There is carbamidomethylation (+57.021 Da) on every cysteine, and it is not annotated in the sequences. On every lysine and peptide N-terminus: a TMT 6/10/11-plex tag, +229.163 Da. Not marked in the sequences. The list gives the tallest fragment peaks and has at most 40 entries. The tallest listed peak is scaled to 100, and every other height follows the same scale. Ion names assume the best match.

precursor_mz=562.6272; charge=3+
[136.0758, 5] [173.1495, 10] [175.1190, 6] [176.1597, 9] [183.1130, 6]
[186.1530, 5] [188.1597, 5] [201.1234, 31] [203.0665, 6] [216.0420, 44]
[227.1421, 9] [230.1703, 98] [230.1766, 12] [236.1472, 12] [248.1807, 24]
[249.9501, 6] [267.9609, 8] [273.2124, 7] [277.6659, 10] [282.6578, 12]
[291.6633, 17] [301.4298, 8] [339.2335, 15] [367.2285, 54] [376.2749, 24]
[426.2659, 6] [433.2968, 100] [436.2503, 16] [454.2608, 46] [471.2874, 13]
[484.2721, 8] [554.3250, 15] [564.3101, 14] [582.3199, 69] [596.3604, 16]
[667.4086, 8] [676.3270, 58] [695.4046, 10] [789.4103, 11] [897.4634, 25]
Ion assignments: 376.2749: y(1) +K, 433.2968: y(2) +G, 676.3270: y(3) +Y[Phospho], 789.4103: y(4) +L, 367.2285: b(1) +H, 454.2608: b(2) +S, 582.3199: b(3) +Q, 291.6633: b(3) 2+, 695.4046: b(4) +L, 897.4634: b(6) +SD, 436.2503: b(2)-H2O, 564.3101: b(3)-H2O, 282.6578: b(3)-H2O 2+, 339.2335: a(1), 426.2659: a(2), 554.3250: a(3), 667.4086: a(4), 183.1130: int(LS-H2O), 201.1234: int(LS), 203.0665: int(SD), 136.0758: Y immonium, 216.0420: Y(ph) immonium, 230.1703: intact tag
Candidates, best first:
#1 HSQLSDLY[Phospho]GK	98%
Elemental formula: C66[13C]8H119N16[15N]2O24P
Error: +0.4 ppm
Intensity explained: 80%
From protein: Glutamate receptor ionotropic, NMDA 2B (Grin2b, Q01097)
Protein's organism: Mus musculus
Observed mass: 1684.860 Da
Stretches of unproven order: S5-D6

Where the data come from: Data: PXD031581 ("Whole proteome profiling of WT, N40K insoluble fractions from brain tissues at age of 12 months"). The biological material was derived from Mus musculus. The sample: run type: fraction series; material: hippocampus; time: 12 months of age; extract: RIPA-insoluble fraction (8 M urea, 2% SDS); tmt mix: wild type and N40K transgenic; fraction: 32. The protease used was trypsin. For these measurements the instrument was Q Exactive HF and fragmentation was done by HCD.